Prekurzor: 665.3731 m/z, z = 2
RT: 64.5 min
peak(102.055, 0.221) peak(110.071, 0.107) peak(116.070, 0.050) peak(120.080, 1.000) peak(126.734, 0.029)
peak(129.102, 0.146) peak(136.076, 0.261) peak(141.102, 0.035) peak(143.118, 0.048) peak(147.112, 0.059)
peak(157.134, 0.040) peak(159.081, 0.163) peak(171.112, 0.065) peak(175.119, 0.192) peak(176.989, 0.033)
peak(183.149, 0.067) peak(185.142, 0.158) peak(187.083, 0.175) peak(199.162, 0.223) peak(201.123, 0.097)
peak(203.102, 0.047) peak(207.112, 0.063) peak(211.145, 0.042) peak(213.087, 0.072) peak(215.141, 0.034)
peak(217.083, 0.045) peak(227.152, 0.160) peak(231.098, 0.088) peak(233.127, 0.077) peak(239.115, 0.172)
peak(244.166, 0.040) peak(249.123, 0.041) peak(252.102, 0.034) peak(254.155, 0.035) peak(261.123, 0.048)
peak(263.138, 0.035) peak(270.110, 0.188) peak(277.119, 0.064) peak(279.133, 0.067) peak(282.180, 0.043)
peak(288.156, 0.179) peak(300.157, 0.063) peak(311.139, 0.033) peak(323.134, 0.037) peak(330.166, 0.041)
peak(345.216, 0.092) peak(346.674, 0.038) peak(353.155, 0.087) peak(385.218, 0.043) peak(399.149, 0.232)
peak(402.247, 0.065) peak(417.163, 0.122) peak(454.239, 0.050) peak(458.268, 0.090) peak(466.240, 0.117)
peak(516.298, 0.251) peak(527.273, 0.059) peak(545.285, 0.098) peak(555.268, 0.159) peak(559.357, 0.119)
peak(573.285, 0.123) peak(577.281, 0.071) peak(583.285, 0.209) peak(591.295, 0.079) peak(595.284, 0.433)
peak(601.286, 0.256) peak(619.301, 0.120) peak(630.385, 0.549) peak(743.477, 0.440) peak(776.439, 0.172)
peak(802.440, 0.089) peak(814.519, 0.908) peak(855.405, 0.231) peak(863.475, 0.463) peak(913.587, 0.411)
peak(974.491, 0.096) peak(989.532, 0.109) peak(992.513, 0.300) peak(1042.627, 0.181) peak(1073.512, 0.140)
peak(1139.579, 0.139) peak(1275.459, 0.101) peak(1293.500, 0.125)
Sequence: DATEVALATLGLR (prob. 99%)
Bond coverage: 6 of 12 | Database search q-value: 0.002 | Neutral mass: 1328.732 Da | Residues the ladder does not order: D1-T3, L7-A8, T9-L12
Assignments: imm. E at 102.055, y1 at 175.119, b3-H2O at 270.110, internal-EVA at 300.157, internal-TEV at 330.166, b4-H2O at 399.149, b4 at 417.163, y5 at 559.357, y7 at 743.477, y8 at 814.519, y9 at 913.587, y10 at 1042.627
Likely co-fragmented peptide: THNLEPYFESFINNLR (3+), giving b2 at 239.115, b3 at 353.155, y3 at 402.247, b4 at 466.240, b5 at 595.284, y6 at 776.439, b7 at 855.405, y7 at 863.475, y8 at 992.513, y9 at 1139.579

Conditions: Peptides were produced with trypsin as the protease.